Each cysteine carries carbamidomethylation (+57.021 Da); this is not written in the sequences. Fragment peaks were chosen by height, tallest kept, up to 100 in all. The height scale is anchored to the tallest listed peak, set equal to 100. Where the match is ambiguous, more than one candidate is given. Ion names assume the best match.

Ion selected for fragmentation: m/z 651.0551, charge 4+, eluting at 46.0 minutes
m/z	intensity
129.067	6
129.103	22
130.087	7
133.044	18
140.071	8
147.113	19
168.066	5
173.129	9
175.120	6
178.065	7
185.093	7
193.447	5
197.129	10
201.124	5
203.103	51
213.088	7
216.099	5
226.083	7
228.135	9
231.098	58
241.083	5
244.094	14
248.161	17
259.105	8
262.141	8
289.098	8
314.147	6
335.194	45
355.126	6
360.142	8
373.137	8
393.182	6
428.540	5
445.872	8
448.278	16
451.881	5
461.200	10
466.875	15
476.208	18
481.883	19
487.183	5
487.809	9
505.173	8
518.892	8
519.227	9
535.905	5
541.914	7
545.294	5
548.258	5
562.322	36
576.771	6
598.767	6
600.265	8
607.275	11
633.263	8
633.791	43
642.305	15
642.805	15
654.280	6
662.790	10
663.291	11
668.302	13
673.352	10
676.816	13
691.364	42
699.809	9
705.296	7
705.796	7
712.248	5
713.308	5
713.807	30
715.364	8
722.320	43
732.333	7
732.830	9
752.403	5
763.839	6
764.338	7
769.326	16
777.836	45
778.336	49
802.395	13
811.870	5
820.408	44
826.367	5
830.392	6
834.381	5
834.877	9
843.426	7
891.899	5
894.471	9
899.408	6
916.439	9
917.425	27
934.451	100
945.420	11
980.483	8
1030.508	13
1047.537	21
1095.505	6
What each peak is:
y8	934.451
b2	231.098
a2	203.103
b13^2+ isotope	778.336
y3	335.194
b13^2+	777.836
y7	820.408
b11^2+	633.791
y6	691.364
y5	562.322
b12^2+	713.807
y8-17	917.425
y1-18	129.103
y9	1047.537
y1	147.113
b12^3+	476.208
imm(C(cam))	133.044
y2	248.161
b13-17^2+	769.326
y4	448.278
int(EN)	244.094
y7-18	802.395
y9-17	1030.508
y6-18	673.352
y8-18	916.439
int(LS-28)	173.129
b14^2+ isotope	834.877
b13^3+ isotope	519.227
int(LN)	228.135
b3	360.142
int(CQ)	289.098
b8	980.483
b13^3+	518.892
b6	715.364
int(EEN)	373.137
int(EN-18)	226.083
b2-18	213.088
b12-17^2+ isotope	705.796
y1-17	130.087
b12-17^2+	705.296
b7	843.426
b10^2+	576.771
int(EEN-18)	355.126
b9	1095.505
int(NEEN)	487.183
b9^2+	548.258
int(LS)	201.124
y5-17	545.294
int(EN-28)	216.099
b14^2+	834.381
Assignment: TEENKIQHN[+0.9840]GNCQLNEENLSTK
Reliability: almost certain, 98%
Next best: none found
PTMs: deamidation on N9
Elemental formula: C104H169N33O43S
Calculated mass: 2600.1773 Da
Precursor mass error: +5.4 ppm
Bond coverage: 18 of 21
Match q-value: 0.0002
Protein match: Splicing regulatory glutamine/lysine-rich protein 1 (SREK1, Q8WXA9)
Protein positions: 483-504
Protein's organism: Homo sapiens
Measured neutral mass: 2600.191 Da
Order not fixed by the main ion series: T1-E2, N4-I6

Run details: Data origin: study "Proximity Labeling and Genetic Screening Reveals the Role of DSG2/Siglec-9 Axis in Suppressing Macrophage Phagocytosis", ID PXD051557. The sample comes from Homo sapiens. Digestion protease: trypsin. The instrument was Q Exactive, and the fragmentation method was HCD.